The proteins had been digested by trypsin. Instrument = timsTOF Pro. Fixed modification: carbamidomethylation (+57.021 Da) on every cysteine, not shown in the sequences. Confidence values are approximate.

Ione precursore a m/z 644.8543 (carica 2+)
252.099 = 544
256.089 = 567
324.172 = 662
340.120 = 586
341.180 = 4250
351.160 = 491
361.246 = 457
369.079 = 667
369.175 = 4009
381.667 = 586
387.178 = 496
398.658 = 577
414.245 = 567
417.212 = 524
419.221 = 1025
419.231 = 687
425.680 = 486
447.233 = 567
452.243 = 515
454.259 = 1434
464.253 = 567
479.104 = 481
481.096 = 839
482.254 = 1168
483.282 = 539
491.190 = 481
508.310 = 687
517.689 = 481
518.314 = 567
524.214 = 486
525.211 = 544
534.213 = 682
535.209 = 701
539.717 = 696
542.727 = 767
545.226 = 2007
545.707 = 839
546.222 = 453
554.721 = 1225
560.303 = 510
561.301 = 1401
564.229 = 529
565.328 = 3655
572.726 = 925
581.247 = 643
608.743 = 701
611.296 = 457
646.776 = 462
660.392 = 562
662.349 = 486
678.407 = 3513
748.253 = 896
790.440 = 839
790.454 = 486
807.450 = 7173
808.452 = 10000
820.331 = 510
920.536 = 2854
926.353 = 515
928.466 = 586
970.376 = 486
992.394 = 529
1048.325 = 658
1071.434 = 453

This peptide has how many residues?
12 residues in total.

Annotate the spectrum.
y3 +LTK 361.25
y4 +F 508.31
y5 +G 565.33
y6 +L 678.41
y7 +E 807.45
y8 +I 920.54
b3 +[Gln->pyro-Glu]-QGS 256.09
b4 +L 369.18
b5 +I 482.25
b6 +E 611.30
b9 +LGF 928.47
y6-H2O 660.39
y7-NH3 790.44
b4-H2O 351.16
b5-H2O 464.25
a4 341.18
a5 454.26
GFLT internal 419.22

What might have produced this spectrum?
1. [Gln->pyro-Glu]-QGSLIELGFLTK (prob. 0.99)

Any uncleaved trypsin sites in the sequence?
No.

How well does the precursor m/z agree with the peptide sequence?
With a calculated m/z of 644.8610, the error comes to -10.4 ppm.